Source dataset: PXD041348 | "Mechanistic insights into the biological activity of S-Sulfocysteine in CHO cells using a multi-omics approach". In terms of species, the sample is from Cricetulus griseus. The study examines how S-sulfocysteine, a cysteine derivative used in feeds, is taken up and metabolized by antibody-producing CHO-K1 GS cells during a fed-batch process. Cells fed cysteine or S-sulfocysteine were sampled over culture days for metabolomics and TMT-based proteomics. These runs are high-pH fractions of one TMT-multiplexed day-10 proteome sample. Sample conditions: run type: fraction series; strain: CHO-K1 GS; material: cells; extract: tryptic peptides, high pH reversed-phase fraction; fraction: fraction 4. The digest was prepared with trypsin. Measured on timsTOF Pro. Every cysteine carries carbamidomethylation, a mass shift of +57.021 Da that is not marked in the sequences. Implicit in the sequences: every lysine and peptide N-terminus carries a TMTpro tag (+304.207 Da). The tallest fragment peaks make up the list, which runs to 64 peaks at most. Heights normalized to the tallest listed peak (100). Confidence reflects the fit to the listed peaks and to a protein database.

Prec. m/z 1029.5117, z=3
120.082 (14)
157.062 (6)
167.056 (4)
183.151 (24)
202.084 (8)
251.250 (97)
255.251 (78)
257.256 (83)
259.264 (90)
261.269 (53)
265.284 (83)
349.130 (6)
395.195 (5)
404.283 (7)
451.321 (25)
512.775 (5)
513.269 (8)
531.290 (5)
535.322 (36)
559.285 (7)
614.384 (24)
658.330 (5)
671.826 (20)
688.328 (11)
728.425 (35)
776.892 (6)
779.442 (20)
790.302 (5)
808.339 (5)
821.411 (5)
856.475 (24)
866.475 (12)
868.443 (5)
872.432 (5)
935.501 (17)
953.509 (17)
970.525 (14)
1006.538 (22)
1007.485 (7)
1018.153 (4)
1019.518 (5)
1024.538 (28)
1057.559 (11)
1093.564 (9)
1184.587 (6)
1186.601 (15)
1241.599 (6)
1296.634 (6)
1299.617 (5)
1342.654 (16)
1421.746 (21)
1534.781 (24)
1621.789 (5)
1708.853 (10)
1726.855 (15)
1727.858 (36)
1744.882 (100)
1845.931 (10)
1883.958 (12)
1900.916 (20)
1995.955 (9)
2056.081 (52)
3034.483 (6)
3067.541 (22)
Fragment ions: {"y1+ +K": 451.321, "y2+ +Y": 614.384, "y3+ +N": 728.425, "y4+ +Q": 856.475, "y5+ +N": 970.525, "y6+ +S": 1057.559, "y7+ +E": 1186.601, "y12+": 1744.882, "y13+ +T": 1845.931, "b1+ +V": 404.283, "b2+ +M": 535.322, "b4+ +PF": 779.442, "b5+ +S": 866.475, "b6+ +S": 953.509, "b7+ +A": 1024.538, "b8+ +C": 1184.587, "b9+ +G": 1241.599, "b10+ +T": 1342.654, "b15+": 1900.916, "y8-H2O++": 658.330, "y12-H2O+": 1726.855, "y12-NH3+": 1727.858, "b6-H2O+": 935.501, "b7-H2O+": 1006.538, "b12-H2O+": 1534.781, "b13-H2O+": 1621.789, "internal-SN": 202.084, "internal-PLSNF": 559.285, "internal-PLSNFE": 688.328, "imm. F": 120.082}
Best candidate: VMPFSSACGTPLSNFESNQNYK
Confidence: near certain
Modifications: only the fixed ones | Error: -0.1 ppm | Share of listed intensity explained: 43% | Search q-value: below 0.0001 | From protein: Isoleucine--tRNA ligase, cytoplasmic (Iars1, G3HP24) | Protein's organism: Cricetulus griseus | Order not fixed by the main ion series: P3-F4, P11-F15